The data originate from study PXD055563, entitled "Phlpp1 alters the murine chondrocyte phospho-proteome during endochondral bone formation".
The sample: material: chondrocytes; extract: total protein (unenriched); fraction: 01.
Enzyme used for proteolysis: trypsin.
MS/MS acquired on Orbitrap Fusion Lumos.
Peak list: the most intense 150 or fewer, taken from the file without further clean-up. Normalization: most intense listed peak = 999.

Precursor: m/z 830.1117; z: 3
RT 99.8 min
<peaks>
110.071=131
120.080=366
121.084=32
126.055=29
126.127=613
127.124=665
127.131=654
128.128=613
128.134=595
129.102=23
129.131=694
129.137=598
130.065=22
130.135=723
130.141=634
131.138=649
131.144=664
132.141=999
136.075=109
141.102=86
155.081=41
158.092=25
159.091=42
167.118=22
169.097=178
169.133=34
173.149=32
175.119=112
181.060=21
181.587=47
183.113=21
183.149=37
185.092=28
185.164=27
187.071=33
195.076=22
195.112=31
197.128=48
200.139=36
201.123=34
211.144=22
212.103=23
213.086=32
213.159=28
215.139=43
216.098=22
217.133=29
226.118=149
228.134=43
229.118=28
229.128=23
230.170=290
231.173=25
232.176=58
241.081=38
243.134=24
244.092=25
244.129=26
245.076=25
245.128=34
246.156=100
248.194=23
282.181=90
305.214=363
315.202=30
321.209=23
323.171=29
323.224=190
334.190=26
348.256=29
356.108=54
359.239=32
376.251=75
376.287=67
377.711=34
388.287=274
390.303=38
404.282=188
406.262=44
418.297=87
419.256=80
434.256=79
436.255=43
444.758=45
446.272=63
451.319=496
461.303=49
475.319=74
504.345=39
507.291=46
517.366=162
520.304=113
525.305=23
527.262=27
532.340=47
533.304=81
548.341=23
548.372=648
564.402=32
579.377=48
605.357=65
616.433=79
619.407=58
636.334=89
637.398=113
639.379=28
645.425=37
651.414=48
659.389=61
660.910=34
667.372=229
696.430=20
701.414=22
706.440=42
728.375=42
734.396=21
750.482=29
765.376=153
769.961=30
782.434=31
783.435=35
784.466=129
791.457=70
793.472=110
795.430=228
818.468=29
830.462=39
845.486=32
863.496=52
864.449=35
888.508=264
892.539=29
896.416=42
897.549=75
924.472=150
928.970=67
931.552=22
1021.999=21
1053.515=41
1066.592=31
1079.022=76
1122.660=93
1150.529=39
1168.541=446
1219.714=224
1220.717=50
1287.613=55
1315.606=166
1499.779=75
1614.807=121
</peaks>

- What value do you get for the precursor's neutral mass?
  With 1.00728 as the proton mass, (m/z − 1.00728) × 3 = 2487.313 Da.

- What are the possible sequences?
  [TMTpro]-NTFQEEDFPALVSSAPK[TMTpro] - 99%

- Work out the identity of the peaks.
  120.080 [imm. F], 121.084 [imm. F isotope], 126.127 [tag reporter], 127.124 [tag reporter], 127.131 [tag reporter], 128.128 [tag reporter], 128.134 [tag reporter], 129.131 [tag reporter], 129.137 [tag reporter], 130.135 [tag reporter], 130.141 [tag reporter], 131.138 [tag reporter], 131.144 [tag reporter], 132.141 [tag reporter], 282.181 [internal PAL], 305.214 [intact tag], 419.256 [b(1)], 451.319 [y(1)], 520.304 [b(2)], 548.372 [y(2)], 619.407 [y(3)], 639.379 [a(3)], 667.372 [b(3)], 706.440 [y(4)], 793.472 [y(5)], 795.430 [b(4)], 892.539 [y(6)], 924.472 [b(5)], 1053.515 [b(6)], 1150.529 [b(7)-H2O], 1168.541 [b(7)], 1287.613 [a(8)], 1315.606 [b(8)]

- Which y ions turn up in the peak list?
  y1, y2, y3, y4, y5 and y6.